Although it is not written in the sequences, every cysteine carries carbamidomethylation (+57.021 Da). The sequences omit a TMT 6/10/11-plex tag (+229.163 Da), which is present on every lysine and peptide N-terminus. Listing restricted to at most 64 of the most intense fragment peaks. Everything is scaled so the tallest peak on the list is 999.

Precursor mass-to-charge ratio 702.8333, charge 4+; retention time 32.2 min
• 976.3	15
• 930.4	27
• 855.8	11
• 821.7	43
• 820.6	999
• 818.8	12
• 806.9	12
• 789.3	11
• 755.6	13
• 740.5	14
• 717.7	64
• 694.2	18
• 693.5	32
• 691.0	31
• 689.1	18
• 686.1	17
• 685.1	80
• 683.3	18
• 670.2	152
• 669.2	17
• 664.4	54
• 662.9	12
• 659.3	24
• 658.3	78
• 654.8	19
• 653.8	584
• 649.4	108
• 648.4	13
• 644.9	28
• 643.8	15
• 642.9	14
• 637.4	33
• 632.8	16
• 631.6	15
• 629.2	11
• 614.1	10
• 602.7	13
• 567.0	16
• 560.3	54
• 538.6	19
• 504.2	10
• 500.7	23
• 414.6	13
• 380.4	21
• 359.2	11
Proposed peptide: EREDS(ph)GDAEAHAFKS(ph)PSK
Confidence: probable, 95%
Could also be: nothing close
Mods: phosphorylation on S5 and phosphorylation on S15
Precursor error: -3.4 ppm
Matched intensity: 46%
Taxon: Homo sapiens
Neutral mass: 2807.304 Da
Order not shown by the fragments: E1-D4, S5-A8, H11-S15, P16-K18
Fragment matches:
• 976.3	15 <?>
• 930.4	27 <?>
• 855.8	11 <?>
• 821.7	43 <?>
• 820.6	999 <y10++>
• 818.8	12 <?>
• 806.9	12 <?>
• 789.3	11 <?>
• 755.6	13 <?>
• 740.5	14 <?>
• 717.7	64 <?>
• 694.2	18 <?>
• 693.5	32 <?>
• 691.0	31 <?>
• 689.1	18 <?>
• 686.1	17 <?>
• 685.1	80 <b10++>
• 683.3	18 <?>
• 670.2	152 <?>
• 669.2	17 <?>
• 664.4	54 <?>
• 662.9	12 <?>
• 659.3	24 <?>
• 658.3	78 <?>
• 654.8	19 <?>
• 653.8	584 <?>
• 649.4	108 <b9++>
• 648.4	13 <?>
• 644.9	28 <?>
• 643.8	15 <?>
• 642.9	14 <?>
• 637.4	33 <?>
• 632.8	16 <?>
• 631.6	15 <?>
• 629.2	11 <?>
• 614.1	10 <?>
• 602.7	13 <?>
• 567.0	16 <?>
• 560.3	54 <y3>
• 538.6	19 <?>
• 504.2	10 <?>
• 500.7	23 <b7-H3PO4++>
• 414.6	13 <?>
• 380.4	21 <b4++>
• 359.2	11 <?>

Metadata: The analysed material came from Homo sapiens. The sample: strain: HEK293T; material: cells; extract: phosphopeptide enrichment (Fe-NTA); fraction: 3. Proteins were proteolysed with trypsin. Acquisition: CID on Orbitrap Fusion Lumos. MS2 resolution: low (0.5 m/z tolerance).